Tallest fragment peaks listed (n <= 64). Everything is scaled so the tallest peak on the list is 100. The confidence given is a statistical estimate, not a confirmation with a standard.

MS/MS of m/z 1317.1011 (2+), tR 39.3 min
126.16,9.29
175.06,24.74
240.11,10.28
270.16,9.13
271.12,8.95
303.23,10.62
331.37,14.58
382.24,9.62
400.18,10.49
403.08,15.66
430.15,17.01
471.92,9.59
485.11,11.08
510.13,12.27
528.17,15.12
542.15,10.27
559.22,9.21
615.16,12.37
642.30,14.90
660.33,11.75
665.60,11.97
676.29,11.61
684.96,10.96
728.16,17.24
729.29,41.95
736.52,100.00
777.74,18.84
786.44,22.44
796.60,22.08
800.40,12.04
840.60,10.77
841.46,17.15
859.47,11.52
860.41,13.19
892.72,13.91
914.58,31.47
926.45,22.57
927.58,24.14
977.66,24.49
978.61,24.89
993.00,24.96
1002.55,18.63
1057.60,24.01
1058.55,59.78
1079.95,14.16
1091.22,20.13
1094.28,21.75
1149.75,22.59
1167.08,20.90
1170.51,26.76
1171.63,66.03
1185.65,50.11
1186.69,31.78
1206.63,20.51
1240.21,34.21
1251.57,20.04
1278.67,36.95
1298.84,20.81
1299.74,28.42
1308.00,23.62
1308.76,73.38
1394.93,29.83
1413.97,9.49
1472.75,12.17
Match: WNEKGEDFAQDQPSSGAGPLSEGAR (very likely, 90%)
Error: +3.3 ppm | Protein match: ATP-dependent DNA helicase Q4 (Recql4, Q75NR7) | Protein positions: 269-293 | Organism: Mus musculus
Ions assigned: y1 (175.06), y3 (303.23), b3 (430.15), b5 (615.16), y7 (729.29), y8 (786.44), b7-18 (841.46), b7 (859.47), y10 (914.58), y23^2 (1167.08), y13 (1185.65), y13 iso1 (1186.69), precursor-18^2 (1308.00)

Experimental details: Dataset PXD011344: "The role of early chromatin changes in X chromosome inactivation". Sample origin: Mus musculus. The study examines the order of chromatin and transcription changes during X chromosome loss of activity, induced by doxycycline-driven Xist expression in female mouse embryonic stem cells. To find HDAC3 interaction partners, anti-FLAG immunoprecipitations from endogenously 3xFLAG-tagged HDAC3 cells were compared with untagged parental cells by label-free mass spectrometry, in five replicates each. The sample: strain: TX1072 female embryonic stem cell line or derived clone; material: embryonic stem cell nuclear extract; extract: anti-FLAG immunoprecipitation, on-bead digest. Proteolysis: trypsin. MS/MS on Orbitrap Fusion, fragmentation by HCD. Fragment tolerance: 0.5 m/z.